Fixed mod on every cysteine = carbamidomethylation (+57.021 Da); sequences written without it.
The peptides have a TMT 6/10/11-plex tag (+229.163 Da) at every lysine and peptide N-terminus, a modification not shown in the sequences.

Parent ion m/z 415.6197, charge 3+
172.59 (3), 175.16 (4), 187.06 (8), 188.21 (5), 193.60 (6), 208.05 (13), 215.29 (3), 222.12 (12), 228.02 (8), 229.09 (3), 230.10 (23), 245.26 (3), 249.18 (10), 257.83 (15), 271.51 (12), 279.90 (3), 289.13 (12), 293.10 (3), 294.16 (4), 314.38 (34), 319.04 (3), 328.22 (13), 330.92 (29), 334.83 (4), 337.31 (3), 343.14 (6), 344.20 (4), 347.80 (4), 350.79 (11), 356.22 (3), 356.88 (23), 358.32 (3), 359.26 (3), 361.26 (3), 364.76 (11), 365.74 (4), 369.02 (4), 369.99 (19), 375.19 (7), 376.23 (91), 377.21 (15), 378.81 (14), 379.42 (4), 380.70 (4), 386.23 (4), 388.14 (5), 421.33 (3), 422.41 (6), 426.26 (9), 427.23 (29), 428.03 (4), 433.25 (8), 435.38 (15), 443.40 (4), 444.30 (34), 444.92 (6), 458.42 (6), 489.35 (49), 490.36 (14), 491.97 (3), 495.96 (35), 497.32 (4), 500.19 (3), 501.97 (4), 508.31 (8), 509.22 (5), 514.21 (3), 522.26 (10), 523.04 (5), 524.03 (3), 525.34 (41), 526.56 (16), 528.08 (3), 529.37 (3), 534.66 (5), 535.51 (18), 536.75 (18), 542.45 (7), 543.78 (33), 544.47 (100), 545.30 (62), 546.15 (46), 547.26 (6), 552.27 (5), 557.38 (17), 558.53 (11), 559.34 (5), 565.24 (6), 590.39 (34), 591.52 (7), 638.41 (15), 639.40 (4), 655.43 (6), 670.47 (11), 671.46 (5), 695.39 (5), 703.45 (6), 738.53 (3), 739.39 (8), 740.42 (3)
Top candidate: RGVLTLK
Match confidence: 95%
Modified residues: only the fixed ones | Molecular formula: C51[13C]8H107N13[15N]2O13 | Bonds covered: 6 of 6 | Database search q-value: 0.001 | Protein's organism: Pelagomonas calceolata
Labelled peaks: 376.23 (y1 +K); 489.35 (y2 +L); 590.39 (y3 +T); 703.45 (y4 +L); 386.23 (b1 +R); 443.40 (b2 +G); 222.12 (b2^2); 542.45 (b3 +V); 655.43 (b4 +L); 328.22 (b4^2); 378.81 (b5^2 +T); 435.38 (b6^2 +L); 525.34 (b3-NH3); 426.26 (b2-NH3 or b6-H2O^2); 377.21 (y1 M+1); 490.36 (y2 M+1); 591.52 (y3 M+1)

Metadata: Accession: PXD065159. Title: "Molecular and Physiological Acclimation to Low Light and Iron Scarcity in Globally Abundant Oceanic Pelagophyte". The sample under study is from Pelagomonas calceolata. Sample details: strain: CCMP1756; material: cells; medium: Aquil synthetic seawater; mixed conditions: iron replete, deplete and resupply at high and low light, day and night, plus pooled reference; fraction: 3. For digestion, trypsin was used. Fragmentation by CID; spectra measured on LTQ Orbitrap Velos. Low-resolution MS/MS; allow 0.5 m/z on fragment masses.